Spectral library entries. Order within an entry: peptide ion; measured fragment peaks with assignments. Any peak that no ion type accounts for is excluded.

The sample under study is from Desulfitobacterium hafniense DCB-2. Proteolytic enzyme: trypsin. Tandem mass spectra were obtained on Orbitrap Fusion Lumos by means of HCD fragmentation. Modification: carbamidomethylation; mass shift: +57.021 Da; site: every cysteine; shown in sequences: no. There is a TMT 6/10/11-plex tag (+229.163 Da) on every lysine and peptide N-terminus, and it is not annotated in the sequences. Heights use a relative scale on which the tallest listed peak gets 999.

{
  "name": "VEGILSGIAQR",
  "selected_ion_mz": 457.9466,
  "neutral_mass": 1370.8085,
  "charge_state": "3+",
  "data": [[230.172, 999, "whole tag"], [515.306, 954, "b3"], [628.391, 630, "b4"], [631.356, 563, "y6"], [600.396, 378, "a4"], [374.217, 315, "y3"], [544.323, 280, "y5"], [175.120, 192, "y1"], [329.241, 153, "b1"], [430.287, 119, "a2"], [487.305, 110, "y4"], [744.440, 106, "y7"], [301.246, 99, "a1"], [741.475, 88, "b5"], [286.153, 70, "y2-NH3"], [303.179, 66, "y2"], [258.146, 65, "int LSG"], [357.190, 65, "y3-NH3"]]
}
Conf.: confident, 99%

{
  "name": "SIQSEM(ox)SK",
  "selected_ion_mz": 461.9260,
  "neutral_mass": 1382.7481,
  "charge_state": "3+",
  "data": [[430.289, 999, "b2"], [558.349, 796, "b3"], [317.205, 613, "b1"], [546.349, 599, "y3-CH4SO"], [376.279, 508, "y1"], [230.172, 498, "whole tag"], [627.371, 351, "b4-H2O"], [645.382, 350, "b4"], [402.294, 345, "a2"], [610.347, 246, "y3"], [445.301, 223, "y2-H2O"], [102.056, 200, "Imm-E"], [774.424, 199, "b5"], [223.154, 186, "y2-H2O++"], [530.354, 172, "a3"], [617.386, 139, "a4"], [746.429, 129, "a5"], [199.073, 104, "int SE-H2O"], [289.209, 100, "a1"], [762.425, 91, "y5-CH4SO"], [101.072, 88, "Imm-Q"], [675.392, 83, "y4-CH4SO"], [412.279, 81, "b2-H2O"], [217.083, 79, "int SE"], [189.088, 60, "int SE-CO"], [756.414, 44, "b5-H2O"], [757.401, 42, "b5-NH3"]]
}
Conf.: confident, 99%

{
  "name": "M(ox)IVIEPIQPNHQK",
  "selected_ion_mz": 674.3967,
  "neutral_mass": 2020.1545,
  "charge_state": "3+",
  "data": [[767.492, 999, "b5-CH4SO"], [852.494, 934, "y5"], [831.490, 876, "b5"], [504.338, 655, "y2"], [589.362, 495, "b3"], [525.364, 478, "b3-CH4SO"], [376.279, 442, "y1"], [702.447, 426, "b4"], [638.449, 413, "b4-CH4SO"], [641.398, 366, "y3"], [230.172, 313, "whole tag"], [321.203, 246, "y3++"], [490.293, 243, "b2"], [183.150, 228, "int PI-CO"], [110.072, 200, "Imm-H"], [426.295, 197, "b2-CH4SO"], [977.630, 193, "b7-CH4SO"], [835.469, 184, "y5-NH3"], [426.751, 182, "y5++"], [963.528, 182, "y6-NH3"], [482.269, 168, "y6-NH3++"], [755.441, 163, "y4"], [418.238, 159, "y5-NH3++"], [864.545, 159, "b6-CH4SO"], [339.205, 152, "int PIQ"], [377.209, 143, "b1"], [487.311, 135, "y2-NH3"], [1041.628, 122, "b7"], [211.145, 105, "int PI"], [101.072, 97, "Imm-Q"], [1105.689, 93, "b8-CH4SO"], [595.850, 90, "y8++"], [349.164, 80, "int PNH"], [378.224, 78, "y4++"], [1190.692, 73, "y8"], [738.415, 65, "y4-NH3"], [243.136, 62, "int IE"], [486.327, 60, "y2-H2O"], [102.056, 59, "Imm-E"], [803.495, 58, "a5"], [477.224, 54, "int QPNH"], [928.544, 53, "b6"], [462.299, 52, "a2"], [252.111, 47, "int NH"]]
}
Conf.: confident, 99%

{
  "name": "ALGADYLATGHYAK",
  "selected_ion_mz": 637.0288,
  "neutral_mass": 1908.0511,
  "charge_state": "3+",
  "data": [[657.382, 999, "b5"], [820.445, 545, "b6"], [610.380, 469, "y3"], [447.316, 420, "y2"], [110.072, 321, "Imm-H"], [136.077, 295, "Imm-Y"], [230.172, 203, "whole tag"], [376.279, 197, "y1"], [933.530, 188, "b7"], [301.210, 107, "b1"], [804.462, 97, "y5"], [1004.567, 96, "b8"], [792.451, 94, "a6"], [471.316, 94, "b3"], [542.354, 90, "b4"], [195.089, 88, "int GH"], [414.295, 82, "b2"], [167.094, 78, "int GH-CO"], [905.516, 77, "y6"], [747.440, 72, "y4"], [976.549, 59, "y7"], [273.136, 58, "int HY-CO"], [374.224, 57, "y4++"], [1162.637, 55, "b10"], [296.137, 49, "int TGH"], [301.132, 48, "int HY"], [273.214, 47, "a1"], [1105.616, 31, "b9"], [514.359, 29, "a4"], [1144.627, 29, "b10-H2O"], [358.153, 27, "int GHY"], [1087.604, 23, "b9-H2O"], [386.300, 23, "a2"], [244.094, 18, "int GAD"], [453.257, 18, "y6++"], [367.175, 17, "int ATGH"], [357.179, 17, "int LGAD"], [278.127, 16, "int TGH-H2O"], [402.735, 14, "y5++"]]
}
Conf.: confident, 99%